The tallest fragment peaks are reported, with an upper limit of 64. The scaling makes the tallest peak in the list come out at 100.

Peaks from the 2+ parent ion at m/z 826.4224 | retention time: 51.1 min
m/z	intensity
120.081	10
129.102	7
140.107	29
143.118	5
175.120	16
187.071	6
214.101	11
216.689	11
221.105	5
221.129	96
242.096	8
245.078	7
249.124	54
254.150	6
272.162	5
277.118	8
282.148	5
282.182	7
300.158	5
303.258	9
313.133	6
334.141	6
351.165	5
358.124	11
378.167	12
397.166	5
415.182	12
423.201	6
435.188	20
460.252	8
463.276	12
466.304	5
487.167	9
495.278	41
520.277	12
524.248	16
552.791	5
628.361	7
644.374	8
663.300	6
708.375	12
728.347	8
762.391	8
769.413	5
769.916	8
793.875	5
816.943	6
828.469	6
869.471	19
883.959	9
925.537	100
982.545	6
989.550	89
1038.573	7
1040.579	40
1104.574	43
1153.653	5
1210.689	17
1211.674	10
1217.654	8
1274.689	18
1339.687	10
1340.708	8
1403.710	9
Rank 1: TFEGIDPK[+56.0262]K[+56.0262]TTM[+15.9949]R
Match confidence: fairly confident
Modifications: propionylation on K8, propionylation on K9 and oxidation on M12 | Formula: C72H118N18O24S | Calculated mass: 1650.8287 Da | Mass error: +0.9 ppm | Share of listed intensity explained: 62% | Bonds covered: 9 of 12 | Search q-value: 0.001 | Protein match: Rab GDP dissociation inhibitor beta (GDI2, P50395) | Residues: 157-169 | Observed mass: 1650.830 Da | Residues the ladder does not order: T1-F2, P7-K8, T11-M12
Annotation: 221.129 [a2] | 989.550 [y7] | 249.124 [b2] | 1104.574 [y8] | 495.278 [y7^2+] | 1040.579 [y8-CH4SO] | 435.188 [b4] | 1274.689 [y10] | 1210.689 [y10-CH4SO] | 175.120 [y1] | 524.248 [y4] | 708.375 [y5] | 378.167 [b3] | 463.276 [y7-CH4SO^2+] | 415.182 [int(EGID)] | 120.081 [immonium F] | 1403.710 [y11] | 460.252 [y4-CH4SO] | 277.118 [int(FE)] | 644.374 [y5-CH4SO] | 1217.654 [y9] | 282.182 [int(PK[+56.0262])] | 187.071 [int(EG)] | 334.141 [int(FEG)] | 663.300 [b6] | 423.201 [y3] | 552.791 [y8^2+] | 466.304 [int(PK[+56.0262]K[+56.0262])] | 1153.653 [y9-CH4SO] | 300.158 [int(EGI)]

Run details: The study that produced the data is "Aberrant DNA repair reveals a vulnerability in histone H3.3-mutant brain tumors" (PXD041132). Sample organism: Homo sapiens. Digestion: trypsin. Mass spectrometer: Q Exactive HF. Fragmentation method: HCD.